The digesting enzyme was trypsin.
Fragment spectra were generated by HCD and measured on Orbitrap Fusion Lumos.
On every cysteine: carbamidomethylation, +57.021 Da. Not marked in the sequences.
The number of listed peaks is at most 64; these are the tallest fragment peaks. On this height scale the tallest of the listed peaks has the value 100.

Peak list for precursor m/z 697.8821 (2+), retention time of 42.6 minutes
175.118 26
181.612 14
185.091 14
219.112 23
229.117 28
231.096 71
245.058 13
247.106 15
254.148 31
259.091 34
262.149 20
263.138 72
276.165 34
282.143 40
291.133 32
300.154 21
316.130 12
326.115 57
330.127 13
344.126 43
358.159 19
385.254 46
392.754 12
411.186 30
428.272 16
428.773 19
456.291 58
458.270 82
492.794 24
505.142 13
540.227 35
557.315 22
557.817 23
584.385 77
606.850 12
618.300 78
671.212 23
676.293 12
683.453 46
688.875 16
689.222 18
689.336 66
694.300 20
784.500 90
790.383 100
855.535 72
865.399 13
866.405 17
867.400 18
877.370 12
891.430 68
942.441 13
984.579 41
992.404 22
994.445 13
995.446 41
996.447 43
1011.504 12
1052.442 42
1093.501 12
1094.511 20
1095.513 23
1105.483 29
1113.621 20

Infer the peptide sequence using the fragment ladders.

The precursor, m/z 697.8821 with charge state 2+, has neutral mass 1393.750 Da.

y ladder, starting at 19.018 for water plus a proton, read from the C-terminus:
y1 175.118: +156.100 = R
y3 385.254: +210.136 = possibly L/I + P
y4 456.291: +71.037 = A
y5 584.385: +128.094 = K
y6 683.453: +99.068 = V
y7 784.500: +101.047 = T
y8 855.535: +71.035 = A
y9 984.579: +129.044 = E
y10 1113.621: +129.042 = E
Step from the final y ion to the whole peptide (MH+): 281.14 = a gap that this step does not resolve

b ions: N-terminus first, starting mass one proton (1.007):
b 282.143: +281.136 = a gap that this step does not resolve
b 411.186: +129.043 = E
b 540.227: +129.041 = E

So far the sequence reads [281.136]EEATVKA[210.136]R, with masses in place of the unread parts.

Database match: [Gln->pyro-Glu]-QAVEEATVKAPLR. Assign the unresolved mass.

- [Gln->pyro-Glu]-QAV: calculated 281.138, observed 281.136
- PL: calculated 210.137, observed 210.136
The whole peptide comes to 1393.757 Da, against 1393.750 measured.

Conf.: 0.99
Ion assignments: 175.118 is y1 | 385.254 is y3 | 456.291 is y4 | 584.385 is y5 | 683.453 is y6 | 784.500 is y7 | 392.754 is y7^2 | 855.535 is y8 | 428.272 is y8^2 | 984.579 is y9 | 492.794 is y9^2 | 1113.621 is y10 | 557.315 is y10^2 | 606.850 is y11^2 | 282.143 is b3 | 411.186 is b4 | 540.227 is b5 | 694.300 is b7-H2O | 254.148 is a3 | 688.875 is prec-H2O^2 | 300.154 is int(AVE) | 330.127 is int(EEA) | 358.159 is int(VEE) | 557.817 is y10^2+i